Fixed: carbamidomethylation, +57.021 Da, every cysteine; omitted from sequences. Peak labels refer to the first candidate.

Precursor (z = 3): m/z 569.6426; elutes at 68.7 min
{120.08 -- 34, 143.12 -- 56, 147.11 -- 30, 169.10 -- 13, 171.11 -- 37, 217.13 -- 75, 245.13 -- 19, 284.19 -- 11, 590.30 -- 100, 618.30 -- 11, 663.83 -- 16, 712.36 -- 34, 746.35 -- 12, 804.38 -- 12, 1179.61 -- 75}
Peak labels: 120.08: imm(F); 143.12: a2; 169.10: int(PA); 171.11: b2; 217.13: int(PF-CO); 245.13: int(PF); 284.19: b3; 590.30: y11(2+); 663.83: y12(2+); 712.36: y13(2+); 1179.61: y11
Assignment: GLLPFPAINVNDSVTK and a sodium ion in place of a proton (+21.982 Da), position not fixed by the fragments [40%]
Measured neutral mass: 1705.906 Da

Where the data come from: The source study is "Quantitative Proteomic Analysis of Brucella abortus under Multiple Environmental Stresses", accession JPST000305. Species of origin: Brucella abortus. Experimental condition: strain: 104-M; material: cells. Proteins were subjected to digestion with trypsin. The instrument was Q Exactive.